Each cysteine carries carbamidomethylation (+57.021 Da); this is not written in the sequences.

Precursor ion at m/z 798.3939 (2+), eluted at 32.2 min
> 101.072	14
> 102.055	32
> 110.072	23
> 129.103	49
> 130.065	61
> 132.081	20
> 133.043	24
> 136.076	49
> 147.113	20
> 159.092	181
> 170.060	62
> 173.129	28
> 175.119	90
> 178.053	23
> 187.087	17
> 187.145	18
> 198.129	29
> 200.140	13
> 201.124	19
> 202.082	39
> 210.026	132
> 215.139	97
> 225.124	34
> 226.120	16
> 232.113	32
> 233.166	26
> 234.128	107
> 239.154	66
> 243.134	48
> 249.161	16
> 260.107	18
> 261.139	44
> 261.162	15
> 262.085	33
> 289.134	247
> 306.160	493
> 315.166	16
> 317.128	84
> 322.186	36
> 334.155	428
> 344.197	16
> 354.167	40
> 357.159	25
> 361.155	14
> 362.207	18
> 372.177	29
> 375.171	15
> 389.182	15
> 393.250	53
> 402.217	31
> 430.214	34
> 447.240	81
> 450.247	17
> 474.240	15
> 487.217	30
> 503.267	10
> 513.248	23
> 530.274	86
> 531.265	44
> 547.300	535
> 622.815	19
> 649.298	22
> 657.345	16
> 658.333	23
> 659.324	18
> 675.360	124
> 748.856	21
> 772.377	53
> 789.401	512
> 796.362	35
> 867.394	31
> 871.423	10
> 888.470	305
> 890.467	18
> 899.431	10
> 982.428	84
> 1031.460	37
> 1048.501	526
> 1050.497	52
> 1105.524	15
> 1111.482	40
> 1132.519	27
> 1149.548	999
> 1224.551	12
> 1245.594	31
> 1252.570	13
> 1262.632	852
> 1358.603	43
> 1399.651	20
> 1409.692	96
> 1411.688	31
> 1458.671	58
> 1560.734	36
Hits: {"WFLTCVNQPQFR": "99%"}
Precursor mass error: +1.1 ppm | Intensity explained: 72% | Organism: Acanthamoeba castellanii | Stretches of unproven order: none
Marked peaks:
175.119: y(1)
322.186: y(2)
450.247: y(3)
547.300: y(4)
675.360: y(5)
789.401: y(6)
888.470: y(7)
1048.501: y(8)
1149.548: y(9)
1262.632: y(10)
1409.692: y(11)
334.155: b(2)
447.240: b(3)
658.333: y(5)-NH3
772.377: y(6)-NH3
1132.519: y(9)-NH3
622.815: y(10)-H2O++
530.274: b(4)-H2O
306.160: a(2)
187.145: internal LT-CO
215.139: internal LT
226.120: internal QP
232.113: internal CV-CO
233.166: internal FL-CO
260.107: internal CV
261.162: internal FL
262.085: internal TC
344.197: internal FLT-H2O
357.159: internal LTC-H2O
361.155: internal TCV
362.207: internal FLT
375.171: internal LTC
474.240: internal LTCV
101.072: imm. Q
133.043: imm. C(cam)
159.092: imm. W

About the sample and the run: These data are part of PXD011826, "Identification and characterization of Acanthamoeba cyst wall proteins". The analysed material came from Acanthamoeba castellanii str. Neff. Proteomic identification of cyst wall proteins of Acanthamoeba castellanii from purified mature cyst walls. Biological replicates were digested in solution or in gel with trypsin or chymotrypsin and analysed by LC-MS/MS to identify lectin families. Digest: trypsin.